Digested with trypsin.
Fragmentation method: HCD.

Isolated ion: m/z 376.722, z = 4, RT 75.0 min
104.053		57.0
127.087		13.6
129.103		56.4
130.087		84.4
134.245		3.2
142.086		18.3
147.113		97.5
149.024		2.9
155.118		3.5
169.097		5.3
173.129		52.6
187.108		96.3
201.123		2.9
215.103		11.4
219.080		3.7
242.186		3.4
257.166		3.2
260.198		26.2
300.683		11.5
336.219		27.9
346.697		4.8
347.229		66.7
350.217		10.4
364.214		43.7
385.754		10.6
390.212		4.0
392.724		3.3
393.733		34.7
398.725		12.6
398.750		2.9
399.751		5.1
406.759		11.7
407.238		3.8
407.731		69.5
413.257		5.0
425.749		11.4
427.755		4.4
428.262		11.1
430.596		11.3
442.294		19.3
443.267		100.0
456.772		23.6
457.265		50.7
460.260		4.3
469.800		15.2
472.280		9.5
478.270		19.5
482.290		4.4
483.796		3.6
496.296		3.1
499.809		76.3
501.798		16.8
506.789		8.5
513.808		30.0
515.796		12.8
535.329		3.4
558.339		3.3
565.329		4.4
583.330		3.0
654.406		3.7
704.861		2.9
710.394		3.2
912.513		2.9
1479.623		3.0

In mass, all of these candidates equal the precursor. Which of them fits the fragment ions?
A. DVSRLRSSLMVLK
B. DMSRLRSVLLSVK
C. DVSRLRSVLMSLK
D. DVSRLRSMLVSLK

The peptide is DVSRLRSVLMSLK (C). Totals of matched b and y ions: 6 for A, 1 for B, 10 for C and 7 for D.

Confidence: confident
Matched peaks: 147.11 [y(1)] | 260.20 [y(2)] | 347.23 [y(3)] | 478.27 [y(4)] | 430.60 [y(11)+++] | 215.10 [b(2)] | 364.21 [b(6)++] | 407.73 [b(7)++] | 457.27 [b(8)++] | 513.81 [b(9)++] | 129.10 [y(1)-H2O] | 130.09 [y(1)-NH3] | 242.19 [y(2)-H2O] | 460.26 [y(4)-H2O] | 710.39 [b(6)-NH3] | 398.73 [b(7)-H2O++] | 187.11 [a(2)] | 173.13 [int. SL-CO] | 201.12 [int. SL] | 219.08 [int. MS] | 104.05 [imm(M)]